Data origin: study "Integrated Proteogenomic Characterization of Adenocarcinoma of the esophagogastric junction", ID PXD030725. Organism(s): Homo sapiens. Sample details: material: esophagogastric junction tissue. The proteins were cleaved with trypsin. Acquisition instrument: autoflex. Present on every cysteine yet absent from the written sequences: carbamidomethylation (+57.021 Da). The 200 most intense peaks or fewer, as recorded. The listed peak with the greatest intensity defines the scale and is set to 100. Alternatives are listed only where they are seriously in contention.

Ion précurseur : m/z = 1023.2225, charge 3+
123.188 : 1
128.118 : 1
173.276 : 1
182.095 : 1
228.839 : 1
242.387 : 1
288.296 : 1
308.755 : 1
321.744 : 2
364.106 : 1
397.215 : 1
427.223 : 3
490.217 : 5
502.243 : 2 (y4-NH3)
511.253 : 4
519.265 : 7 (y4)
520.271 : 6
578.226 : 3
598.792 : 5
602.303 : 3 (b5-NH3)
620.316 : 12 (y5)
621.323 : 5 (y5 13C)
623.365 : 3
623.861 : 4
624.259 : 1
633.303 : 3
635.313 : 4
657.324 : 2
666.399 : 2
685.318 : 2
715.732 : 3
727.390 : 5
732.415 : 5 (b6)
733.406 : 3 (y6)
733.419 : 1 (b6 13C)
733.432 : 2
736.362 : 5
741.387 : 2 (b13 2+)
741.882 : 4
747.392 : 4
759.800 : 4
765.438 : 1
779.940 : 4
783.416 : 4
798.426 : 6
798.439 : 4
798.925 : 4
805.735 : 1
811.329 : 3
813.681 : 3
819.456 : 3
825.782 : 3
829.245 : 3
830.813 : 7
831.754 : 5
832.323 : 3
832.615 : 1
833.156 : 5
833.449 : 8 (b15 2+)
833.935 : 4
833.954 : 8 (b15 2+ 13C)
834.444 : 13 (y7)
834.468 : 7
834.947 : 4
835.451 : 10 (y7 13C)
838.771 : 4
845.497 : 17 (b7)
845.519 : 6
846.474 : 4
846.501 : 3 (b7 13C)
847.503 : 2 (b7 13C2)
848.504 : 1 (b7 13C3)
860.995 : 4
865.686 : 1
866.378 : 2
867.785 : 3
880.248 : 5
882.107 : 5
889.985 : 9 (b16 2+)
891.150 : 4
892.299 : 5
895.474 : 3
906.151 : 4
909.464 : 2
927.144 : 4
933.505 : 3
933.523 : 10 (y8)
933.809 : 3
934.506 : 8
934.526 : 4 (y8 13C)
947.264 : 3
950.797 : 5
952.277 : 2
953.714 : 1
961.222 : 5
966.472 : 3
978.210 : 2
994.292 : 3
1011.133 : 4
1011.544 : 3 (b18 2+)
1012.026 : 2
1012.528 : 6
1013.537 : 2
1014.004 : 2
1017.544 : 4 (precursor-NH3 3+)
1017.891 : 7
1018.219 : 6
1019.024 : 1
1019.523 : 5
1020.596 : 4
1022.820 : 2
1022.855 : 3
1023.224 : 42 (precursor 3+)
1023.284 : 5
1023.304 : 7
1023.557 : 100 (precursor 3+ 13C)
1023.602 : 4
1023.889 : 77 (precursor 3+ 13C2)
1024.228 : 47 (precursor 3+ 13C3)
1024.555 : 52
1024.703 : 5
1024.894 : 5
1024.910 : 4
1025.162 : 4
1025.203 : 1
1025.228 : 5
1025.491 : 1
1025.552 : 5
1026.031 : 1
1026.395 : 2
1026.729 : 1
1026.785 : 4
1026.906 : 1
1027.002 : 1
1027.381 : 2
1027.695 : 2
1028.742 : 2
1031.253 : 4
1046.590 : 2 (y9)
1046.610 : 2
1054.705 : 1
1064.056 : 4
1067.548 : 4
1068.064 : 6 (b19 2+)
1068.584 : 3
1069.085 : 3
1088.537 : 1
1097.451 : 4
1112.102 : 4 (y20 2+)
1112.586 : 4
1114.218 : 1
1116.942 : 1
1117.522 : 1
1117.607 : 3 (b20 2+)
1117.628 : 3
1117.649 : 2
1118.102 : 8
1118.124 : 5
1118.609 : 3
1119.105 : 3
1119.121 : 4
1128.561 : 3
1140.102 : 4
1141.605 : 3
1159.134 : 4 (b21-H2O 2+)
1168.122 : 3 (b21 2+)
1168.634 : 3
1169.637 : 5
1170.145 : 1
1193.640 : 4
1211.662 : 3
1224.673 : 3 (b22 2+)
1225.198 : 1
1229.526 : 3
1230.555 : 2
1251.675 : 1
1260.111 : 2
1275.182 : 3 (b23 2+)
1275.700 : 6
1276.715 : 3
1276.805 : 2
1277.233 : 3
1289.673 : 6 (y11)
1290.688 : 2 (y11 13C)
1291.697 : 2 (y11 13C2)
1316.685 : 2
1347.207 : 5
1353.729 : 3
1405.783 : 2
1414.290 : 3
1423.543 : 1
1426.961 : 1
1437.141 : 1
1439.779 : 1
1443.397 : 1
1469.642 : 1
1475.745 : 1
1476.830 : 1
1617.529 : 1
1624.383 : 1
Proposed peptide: RPEVHLLPPPSEELALNELVTLTCLAR (confidence 90%)
Modifications: only the fixed ones
Chemical formula: C136H227N37O41S
Calculated mass: 3066.6536 Da
Intensity explained: 45%
Bonds covered: 11 of 26
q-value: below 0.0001
Precursor neutral mass: 3066.646 Da